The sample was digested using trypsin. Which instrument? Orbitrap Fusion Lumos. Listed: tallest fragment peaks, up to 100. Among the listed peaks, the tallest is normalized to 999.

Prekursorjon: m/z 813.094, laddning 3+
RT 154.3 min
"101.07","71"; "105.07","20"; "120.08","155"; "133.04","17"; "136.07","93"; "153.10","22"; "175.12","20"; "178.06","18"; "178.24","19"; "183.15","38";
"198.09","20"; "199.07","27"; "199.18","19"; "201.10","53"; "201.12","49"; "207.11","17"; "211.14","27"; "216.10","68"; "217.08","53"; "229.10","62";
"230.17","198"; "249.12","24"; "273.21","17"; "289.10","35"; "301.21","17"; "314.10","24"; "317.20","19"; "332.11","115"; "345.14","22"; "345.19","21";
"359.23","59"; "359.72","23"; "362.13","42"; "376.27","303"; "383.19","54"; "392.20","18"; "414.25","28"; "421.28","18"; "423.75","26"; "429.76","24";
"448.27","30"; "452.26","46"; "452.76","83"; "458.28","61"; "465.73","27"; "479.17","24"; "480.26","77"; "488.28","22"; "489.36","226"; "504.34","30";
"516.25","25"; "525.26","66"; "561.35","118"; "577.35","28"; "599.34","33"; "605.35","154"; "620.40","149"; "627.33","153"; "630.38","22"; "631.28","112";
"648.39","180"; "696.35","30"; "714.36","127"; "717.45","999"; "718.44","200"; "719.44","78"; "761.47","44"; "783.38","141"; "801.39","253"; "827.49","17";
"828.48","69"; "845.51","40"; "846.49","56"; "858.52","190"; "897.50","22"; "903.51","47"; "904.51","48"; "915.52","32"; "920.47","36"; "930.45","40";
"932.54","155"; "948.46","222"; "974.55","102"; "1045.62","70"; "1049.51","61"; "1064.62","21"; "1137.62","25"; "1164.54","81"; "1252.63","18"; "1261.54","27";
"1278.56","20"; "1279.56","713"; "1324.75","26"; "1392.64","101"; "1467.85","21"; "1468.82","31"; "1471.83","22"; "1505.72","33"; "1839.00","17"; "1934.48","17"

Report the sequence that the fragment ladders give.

For the precursor at m/z 813.094 in charge state 3+, the neutral mass is 2436.260 Da.

The y ladder begins at 19.018 (water plus a proton) and is read from the C-terminus:
y1 376.27: +357.25 = K(+229.16)
y2 489.36: +113.09 = L/I
y3 620.40: +131.04 = M
y4 717.45: +97.05 = P
y5 845.51: +128.06 = Q
y6 932.54: +87.03 = S
y7 1045.62: +113.08 = L/I
Going from the last y ion to the whole peptide (MH+): 1391.65 = an unassigned stretch

b series | from N-terminus | start H+ (1.007):
b1 317.20: +316.19 = S with the terminal +229.16
b2 480.26: +163.06 = Y
b3 627.33: +147.07 = F
b4 714.36: +87.03 = S
b5 801.39: +87.03 = S
b6 948.46: +147.07 = F
b7 1049.51: +101.05 = T
b8 1164.54: +115.03 = D
b9 1279.56: +115.02 = D
b10 1392.64: +113.08 = L/I
b11 1505.72: +113.08 = L/I

The matching peptide is (tmt)-SYFSSFTDDIISQPMLK(tmt); 2436.265 Da is its calculated mass. The mass differences alone cannot distinguish L from I.

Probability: 0.99
Peak identities: 101.07: imm(Q) | 120.08: imm(F) | 136.07: imm(Y) | 198.09: int(SQ-H2O) | 199.07: int(TD-H2O) | 201.10: int(PM-CO) | 201.12: int(IS) | 216.10: int(SQ) | 217.08: int(TD) | 229.10: int(PM) | 230.17: intact tag | 249.12: int(FT) | 314.10: int(TDD-H2O) | 317.20: b1 | 332.11: int(TDD) | 359.23: y4^2 | 376.27: y1 | 479.17: int(FTDD) | 480.26: b2 | 489.36: y2 | 599.34: a3 | 620.40: y3 | 627.33: b3 | 696.35: b4-H2O | 714.36: b4 | 717.45: y4 | 783.38: b5-H2O | 801.39: b5 | 828.48: y5-NH3 | 845.51: y5 | 915.52: y6-NH3 | 920.47: a6 | 930.45: b6-H2O | 932.54: y6 | 948.46: b6 | 1045.62: y7 | 1049.51: b7 | 1164.54: b8 | 1261.54: b9-H2O | 1279.56: b9 | 1392.64: b10 | 1505.72: b11